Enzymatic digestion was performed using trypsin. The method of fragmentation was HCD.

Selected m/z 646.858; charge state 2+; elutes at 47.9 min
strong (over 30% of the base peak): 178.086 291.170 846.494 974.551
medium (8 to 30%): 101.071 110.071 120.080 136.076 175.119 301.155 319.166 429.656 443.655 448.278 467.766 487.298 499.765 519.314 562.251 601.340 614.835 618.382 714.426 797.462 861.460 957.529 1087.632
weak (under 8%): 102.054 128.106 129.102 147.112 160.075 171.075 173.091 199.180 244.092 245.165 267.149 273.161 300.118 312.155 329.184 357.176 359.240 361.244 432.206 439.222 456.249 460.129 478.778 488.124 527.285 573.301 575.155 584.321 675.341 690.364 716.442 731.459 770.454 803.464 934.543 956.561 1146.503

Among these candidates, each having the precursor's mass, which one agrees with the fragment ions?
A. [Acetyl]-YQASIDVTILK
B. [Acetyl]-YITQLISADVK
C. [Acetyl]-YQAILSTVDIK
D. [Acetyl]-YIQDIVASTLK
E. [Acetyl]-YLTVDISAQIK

Answer D: [Acetyl]-YIQDIVASTLK. The b and y ion matches total 2 for A, 5 for B, 2 for C, 12 for D and 4 for E.

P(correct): 99%
Peaks accounted for: imm(Q) at 101.071 | y1-18 at 129.102 | imm(Y) at 136.076 | y1 at 147.112 | a1 at 178.086 | internal QD at 244.092 | a2 at 291.170 | b2-18 at 301.155 | b2 at 319.166 | internal IQD at 357.176 | y3 at 361.244 | y4 at 448.278 | internal QDIV at 456.249 | y9-18^2 at 478.778 | y5 at 519.314 | b4 at 562.251 | y6 at 618.382 | b5 at 675.341 | y7 at 731.459 | y8 at 846.494 | y9-17 at 957.529 | y9 at 974.551 | y10 at 1087.632